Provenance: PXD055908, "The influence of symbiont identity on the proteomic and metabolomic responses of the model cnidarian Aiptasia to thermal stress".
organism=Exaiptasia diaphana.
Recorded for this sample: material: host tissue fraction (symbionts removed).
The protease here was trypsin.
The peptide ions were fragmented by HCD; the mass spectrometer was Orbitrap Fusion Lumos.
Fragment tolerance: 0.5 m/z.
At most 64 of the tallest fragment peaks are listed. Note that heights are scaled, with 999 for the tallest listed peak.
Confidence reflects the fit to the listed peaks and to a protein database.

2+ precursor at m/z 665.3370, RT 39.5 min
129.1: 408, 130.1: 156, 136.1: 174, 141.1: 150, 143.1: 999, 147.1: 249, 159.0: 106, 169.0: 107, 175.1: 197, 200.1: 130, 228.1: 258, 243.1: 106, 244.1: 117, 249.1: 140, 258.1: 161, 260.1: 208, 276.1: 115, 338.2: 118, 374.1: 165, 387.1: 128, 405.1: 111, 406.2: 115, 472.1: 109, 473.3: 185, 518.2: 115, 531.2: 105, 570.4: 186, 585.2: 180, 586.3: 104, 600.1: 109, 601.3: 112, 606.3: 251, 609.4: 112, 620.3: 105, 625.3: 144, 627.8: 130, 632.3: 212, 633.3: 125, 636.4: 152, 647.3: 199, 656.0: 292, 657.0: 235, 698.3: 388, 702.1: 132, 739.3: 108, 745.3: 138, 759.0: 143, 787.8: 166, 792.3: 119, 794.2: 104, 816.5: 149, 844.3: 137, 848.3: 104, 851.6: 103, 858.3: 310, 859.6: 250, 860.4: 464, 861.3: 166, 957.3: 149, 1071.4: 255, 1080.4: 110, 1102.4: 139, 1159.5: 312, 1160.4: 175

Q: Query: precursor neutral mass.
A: 1328.659 Da. Working: subtract the proton mass 1.00728 from the m/z, then multiply by 2.

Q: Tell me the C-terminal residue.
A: Lysine, K.

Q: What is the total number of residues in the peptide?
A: 11 residues.

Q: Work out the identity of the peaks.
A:
- y1, 147.1
- y2, 276.1
- y3, 405.1
- y4, 518.2
- y5, 632.3
- y6, 745.3
- y7, 860.4
- y9, 1102.4
- y10, 1159.5
- b2, 228.1
- b5, 585.2
- b6, 698.3
- y1-18, 129.1
- y2-18, 258.1
- y3-18, 387.1
- a1, 143.1
- a2, 200.1
- y7 13C, 861.3
- y10 13C, 1160.4

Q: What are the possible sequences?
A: (+57.02)-IGNQDINIEEK (probable)